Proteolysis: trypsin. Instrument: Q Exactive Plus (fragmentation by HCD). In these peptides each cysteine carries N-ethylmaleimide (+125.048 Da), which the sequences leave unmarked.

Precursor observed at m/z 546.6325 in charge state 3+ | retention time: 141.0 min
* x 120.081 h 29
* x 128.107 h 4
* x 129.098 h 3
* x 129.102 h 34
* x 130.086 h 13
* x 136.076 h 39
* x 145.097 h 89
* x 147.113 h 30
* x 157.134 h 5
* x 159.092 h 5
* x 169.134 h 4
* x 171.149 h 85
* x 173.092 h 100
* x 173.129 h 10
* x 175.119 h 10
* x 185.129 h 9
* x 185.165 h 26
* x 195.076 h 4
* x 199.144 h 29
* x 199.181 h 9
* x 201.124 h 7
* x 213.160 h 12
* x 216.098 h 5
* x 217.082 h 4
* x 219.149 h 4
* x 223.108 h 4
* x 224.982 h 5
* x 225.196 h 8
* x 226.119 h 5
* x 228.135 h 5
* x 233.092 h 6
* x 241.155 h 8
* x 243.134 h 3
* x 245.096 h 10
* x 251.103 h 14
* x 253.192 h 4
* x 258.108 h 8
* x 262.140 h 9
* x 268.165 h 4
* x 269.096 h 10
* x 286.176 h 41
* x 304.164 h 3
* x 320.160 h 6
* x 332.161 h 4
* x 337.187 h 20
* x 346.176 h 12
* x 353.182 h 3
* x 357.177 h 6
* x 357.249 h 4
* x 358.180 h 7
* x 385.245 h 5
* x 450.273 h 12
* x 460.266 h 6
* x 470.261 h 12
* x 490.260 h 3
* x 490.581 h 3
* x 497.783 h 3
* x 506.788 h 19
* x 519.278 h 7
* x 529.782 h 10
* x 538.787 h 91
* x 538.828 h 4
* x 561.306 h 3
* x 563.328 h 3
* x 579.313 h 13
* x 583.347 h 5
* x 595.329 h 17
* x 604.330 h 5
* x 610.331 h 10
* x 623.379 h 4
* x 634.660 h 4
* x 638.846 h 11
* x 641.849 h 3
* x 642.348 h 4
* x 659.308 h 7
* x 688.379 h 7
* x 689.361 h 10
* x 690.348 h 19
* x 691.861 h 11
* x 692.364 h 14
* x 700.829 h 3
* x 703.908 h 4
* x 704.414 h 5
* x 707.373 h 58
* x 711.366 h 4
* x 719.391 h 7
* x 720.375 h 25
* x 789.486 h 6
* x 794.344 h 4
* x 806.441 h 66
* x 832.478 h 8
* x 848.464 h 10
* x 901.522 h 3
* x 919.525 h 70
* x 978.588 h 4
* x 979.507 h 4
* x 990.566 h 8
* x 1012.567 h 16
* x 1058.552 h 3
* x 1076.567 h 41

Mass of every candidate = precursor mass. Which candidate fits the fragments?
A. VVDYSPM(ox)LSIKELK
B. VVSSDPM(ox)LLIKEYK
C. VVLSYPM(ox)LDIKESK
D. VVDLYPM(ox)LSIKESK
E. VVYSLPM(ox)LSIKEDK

E

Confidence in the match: high, 99%
Labelled peaks: 147.113 is y1 | 262.140 is y2 | 519.278 is y4 | 719.391 is y6 | 832.478 is y7 | 979.507 is y8 | 490.260 is y8++ | 1076.567 is y9 | 538.787 is y9++ | 595.329 is y10++ | 638.846 is y11++ | 720.375 is y12++ | 199.144 is b2 | 129.102 is y1-H2O | 130.086 is y1-NH3 | 1012.567 is y9-CH4SO | 1058.552 is y9-H2O | 506.788 is y9-CH4SO++ | 529.782 is y9-H2O++ | 563.328 is y10-CH4SO++ | 688.379 is y12-CH4SO++ | 711.366 is y12-H2O++ | 171.149 is a2 | 358.180 is LPM(ox) internal | 136.076 is immonium Y